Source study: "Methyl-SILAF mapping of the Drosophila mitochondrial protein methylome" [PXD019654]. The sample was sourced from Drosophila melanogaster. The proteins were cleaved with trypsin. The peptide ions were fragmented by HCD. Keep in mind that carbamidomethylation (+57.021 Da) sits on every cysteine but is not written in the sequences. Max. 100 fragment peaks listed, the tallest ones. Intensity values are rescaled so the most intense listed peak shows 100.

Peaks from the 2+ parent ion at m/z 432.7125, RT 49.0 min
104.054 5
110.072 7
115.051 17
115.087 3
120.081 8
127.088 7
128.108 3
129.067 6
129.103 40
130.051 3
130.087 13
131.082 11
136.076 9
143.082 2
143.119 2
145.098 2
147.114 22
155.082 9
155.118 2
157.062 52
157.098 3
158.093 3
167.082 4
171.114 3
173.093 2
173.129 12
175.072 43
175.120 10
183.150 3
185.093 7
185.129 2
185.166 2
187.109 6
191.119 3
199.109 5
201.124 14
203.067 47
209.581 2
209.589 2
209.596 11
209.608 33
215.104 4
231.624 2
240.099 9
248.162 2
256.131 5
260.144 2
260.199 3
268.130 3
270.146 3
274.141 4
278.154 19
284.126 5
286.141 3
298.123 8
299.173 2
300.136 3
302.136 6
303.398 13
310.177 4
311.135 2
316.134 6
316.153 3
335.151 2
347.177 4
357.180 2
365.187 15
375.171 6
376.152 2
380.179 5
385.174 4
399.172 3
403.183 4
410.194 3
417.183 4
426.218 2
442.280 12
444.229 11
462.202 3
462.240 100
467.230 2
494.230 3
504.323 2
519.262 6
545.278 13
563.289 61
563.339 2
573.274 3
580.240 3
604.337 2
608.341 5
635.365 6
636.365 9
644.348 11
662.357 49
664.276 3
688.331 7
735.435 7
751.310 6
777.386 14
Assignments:
ion	m/z
Imm-M	104.054
y1-H2O	129.103
y1-NH3	130.087
y1	147.114
int(PS-CO)	157.098
int(PS-H2O)	167.082
int(TP-CO)	171.114
int(VT-CO)	173.129
a2	175.072
int(PS)	185.093
int(DV-CO)	187.109
int(TP)	199.109
int(VT)	201.124
b2	203.067
int(DV)	215.104
y4 2+	231.624
y2-H2O	260.144
int(TPS-H2O)	268.130
a3	274.141
y2	278.154
b3-H2O	284.126
int(TPS)	286.141
int(PSM-H2O)	298.123
b3	302.136
int(PSM)	316.134
int(DVT)	316.153
y3-H2O	347.177
y3	365.187
b4-H2O	385.174
b4	403.183
int(TPSM)	417.183
y4-H2O	444.229
y4	462.240
y5-H2O	545.278
y5	563.289
y6-H2O	644.348
y6	662.357
y7	777.386
Proposed sequence: SDVTPSMK (very high, 99%)
Explained intensity: 61% | Precursor neutral mass: 863.410 Da | Peptide ends: one end was not made by the enzyme